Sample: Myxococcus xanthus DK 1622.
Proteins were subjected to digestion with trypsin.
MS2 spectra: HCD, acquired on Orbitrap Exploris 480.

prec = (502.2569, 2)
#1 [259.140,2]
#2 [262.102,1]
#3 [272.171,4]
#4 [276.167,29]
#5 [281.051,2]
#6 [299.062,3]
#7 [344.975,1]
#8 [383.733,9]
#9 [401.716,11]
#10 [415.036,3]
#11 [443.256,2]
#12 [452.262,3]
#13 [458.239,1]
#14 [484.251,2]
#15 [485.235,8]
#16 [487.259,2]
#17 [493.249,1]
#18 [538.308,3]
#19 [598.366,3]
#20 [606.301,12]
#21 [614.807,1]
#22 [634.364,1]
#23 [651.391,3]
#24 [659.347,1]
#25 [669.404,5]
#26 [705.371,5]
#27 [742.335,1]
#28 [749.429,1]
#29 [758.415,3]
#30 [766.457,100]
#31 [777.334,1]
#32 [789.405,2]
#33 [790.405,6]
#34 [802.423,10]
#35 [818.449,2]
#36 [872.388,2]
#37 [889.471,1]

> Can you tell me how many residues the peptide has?
The peptide has 9 residues.

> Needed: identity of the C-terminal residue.
Arginine [R].

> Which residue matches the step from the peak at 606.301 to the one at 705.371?
The two peaks differ by 99.070; this matches valine (V), residue mass 99.068.

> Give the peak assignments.
606.301 (y5+); 705.371 (y6+); 802.423 (y7+); 401.716 (y7++); 493.249 (prec-H2O++)

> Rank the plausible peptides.
- NSPVGTC[Carbamidomethyl]IR 90%

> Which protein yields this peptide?
MJ0042 family finger-like domain protein (MXAN_5723, Q1D0G2), residues 541 to 549.

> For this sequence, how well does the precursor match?
We calculate m/z 502.2531, so the error is +7.5 ppm.